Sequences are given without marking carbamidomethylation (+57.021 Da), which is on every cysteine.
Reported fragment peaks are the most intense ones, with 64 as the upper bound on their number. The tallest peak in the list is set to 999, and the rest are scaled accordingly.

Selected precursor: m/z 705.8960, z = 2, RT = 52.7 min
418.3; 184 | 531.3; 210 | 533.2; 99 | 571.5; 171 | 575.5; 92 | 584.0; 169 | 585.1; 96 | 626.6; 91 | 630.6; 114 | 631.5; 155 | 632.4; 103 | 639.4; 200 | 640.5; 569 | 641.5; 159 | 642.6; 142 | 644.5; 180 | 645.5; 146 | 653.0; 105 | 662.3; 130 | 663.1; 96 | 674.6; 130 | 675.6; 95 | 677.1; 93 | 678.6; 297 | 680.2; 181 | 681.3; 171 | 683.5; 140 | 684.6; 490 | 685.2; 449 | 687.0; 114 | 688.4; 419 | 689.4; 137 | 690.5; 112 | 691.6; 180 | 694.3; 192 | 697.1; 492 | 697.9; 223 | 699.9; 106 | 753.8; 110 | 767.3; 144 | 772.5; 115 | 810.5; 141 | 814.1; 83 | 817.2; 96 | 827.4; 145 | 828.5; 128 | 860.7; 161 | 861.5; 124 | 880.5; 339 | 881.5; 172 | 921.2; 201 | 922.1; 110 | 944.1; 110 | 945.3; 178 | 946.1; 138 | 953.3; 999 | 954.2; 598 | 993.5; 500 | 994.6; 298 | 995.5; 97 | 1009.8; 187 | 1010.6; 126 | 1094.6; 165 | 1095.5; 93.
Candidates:
  AHLSMVQIITGQL (0.99)
Modifications: none
Explained intensity: 29%
Cleavages seen: 6 of 12
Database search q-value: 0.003
Measured neutral mass: 1409.777 Da
Specificity: one end was not made by the enzyme
Stretches of unproven order: A1-V6, G11-Q12
Labelled peaks: 640.5 = b12²⁺ | 993.5 = b9 | 697.1 = p-H2O²⁺ | 880.5 = b8 | 994.6 = b9 13C | 531.3 = y5 | 639.4 = b6 | 418.3 = y4 | 644.5 = y6 | 881.5 = b8 13C | 1094.6 = b10 | 767.3 = b7 | 772.5 = y7 | 1095.5 = b10 13C

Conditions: Conditions of this sample: run type: standard; material: synthetic tryptic peptide pool. The mass spectrometer used was Orbitrap Fusion ETD, with CID as the fragmentation method. Expect fragment mass errors of up to 0.5 m/z. These are synthetic peptides, not a digest.